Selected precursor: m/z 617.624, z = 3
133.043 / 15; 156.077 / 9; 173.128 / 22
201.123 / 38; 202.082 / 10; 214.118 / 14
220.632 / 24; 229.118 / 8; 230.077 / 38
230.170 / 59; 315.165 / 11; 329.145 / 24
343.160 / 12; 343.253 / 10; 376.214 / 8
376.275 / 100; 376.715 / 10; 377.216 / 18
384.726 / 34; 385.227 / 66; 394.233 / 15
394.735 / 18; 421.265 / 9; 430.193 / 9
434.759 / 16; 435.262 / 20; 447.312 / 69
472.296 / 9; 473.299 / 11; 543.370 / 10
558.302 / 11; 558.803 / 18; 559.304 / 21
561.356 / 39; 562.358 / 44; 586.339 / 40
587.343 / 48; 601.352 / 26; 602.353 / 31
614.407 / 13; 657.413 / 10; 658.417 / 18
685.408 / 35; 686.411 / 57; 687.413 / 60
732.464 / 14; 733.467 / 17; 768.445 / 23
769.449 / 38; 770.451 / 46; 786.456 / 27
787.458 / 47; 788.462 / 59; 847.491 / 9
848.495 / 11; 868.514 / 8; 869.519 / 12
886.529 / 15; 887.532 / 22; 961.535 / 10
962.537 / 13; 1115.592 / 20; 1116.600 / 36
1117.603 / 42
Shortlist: no reliable match
Neutral mass: 1849.850 Da

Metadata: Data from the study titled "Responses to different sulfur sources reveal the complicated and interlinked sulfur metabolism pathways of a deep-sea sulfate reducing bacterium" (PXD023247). The analysed material came from Oceanidesulfovibrio marinus. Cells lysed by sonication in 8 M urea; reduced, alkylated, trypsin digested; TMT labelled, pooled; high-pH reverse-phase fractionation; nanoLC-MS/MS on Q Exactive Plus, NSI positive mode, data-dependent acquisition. Sample conditions: run type: fraction series; strain: CS1; material: cells. Peptides were produced with trypsin as the protease. For these measurements the instrument was Q Exactive Plus and fragmentation was done by HCD.